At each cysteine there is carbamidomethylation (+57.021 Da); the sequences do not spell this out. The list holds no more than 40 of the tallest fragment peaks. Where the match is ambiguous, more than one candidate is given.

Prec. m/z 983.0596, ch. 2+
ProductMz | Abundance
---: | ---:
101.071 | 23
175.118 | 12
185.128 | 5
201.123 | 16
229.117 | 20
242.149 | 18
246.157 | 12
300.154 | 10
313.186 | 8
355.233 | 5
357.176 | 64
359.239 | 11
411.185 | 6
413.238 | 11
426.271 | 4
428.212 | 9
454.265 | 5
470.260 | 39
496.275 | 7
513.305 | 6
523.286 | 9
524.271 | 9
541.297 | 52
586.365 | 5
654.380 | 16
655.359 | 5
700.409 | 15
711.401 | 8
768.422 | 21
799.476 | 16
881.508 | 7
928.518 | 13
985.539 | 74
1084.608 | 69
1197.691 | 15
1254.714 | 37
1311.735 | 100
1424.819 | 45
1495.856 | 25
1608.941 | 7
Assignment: DLQLALGGIVGEVNNLLAR
Confidence: very high
Could also be: none found
Molecular formula: C86H149N25O27
Error: -0.4 ppm
Bonds covered: 16 of 18
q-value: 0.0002
Neutral mass: 1964.105 Da
Labelled peaks: y1 175.12 | y2 246.16 | y3 359.24 | y5 586.37 | y6 700.41 | y7 799.48 | y8 928.52 | y9 985.54 | y10 1084.61 | y11 1197.69 | y12 1254.71 | y13 1311.74 | y14 1424.82 | y15 1495.86 | y16 1608.94 | b2 229.12 | b3 357.18 | b4 470.26 | b5 541.30 | b6 654.38 | b7 711.40 | b8 768.42 | b9 881.51 | b5-H2O 523.29 | b5-NH3 524.27 | a2 201.12 | a5 513.31 | internal LA 185.13 | internal LQ 242.15 | internal QLA 313.19 | internal LQL 355.23 | internal LQLA 426.27 | Q immonium 101.07

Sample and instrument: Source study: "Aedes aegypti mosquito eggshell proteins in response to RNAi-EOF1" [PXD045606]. The sample was prepared from Aedes aegypti aegypti. The sample: material: eggshell from mature ovarian follicles; extract: 6 M guanidine hydrochloride extraction, gel band; time: 4 days after blood meal. The digestion used trypsin. Measured on Q Exactive Plus.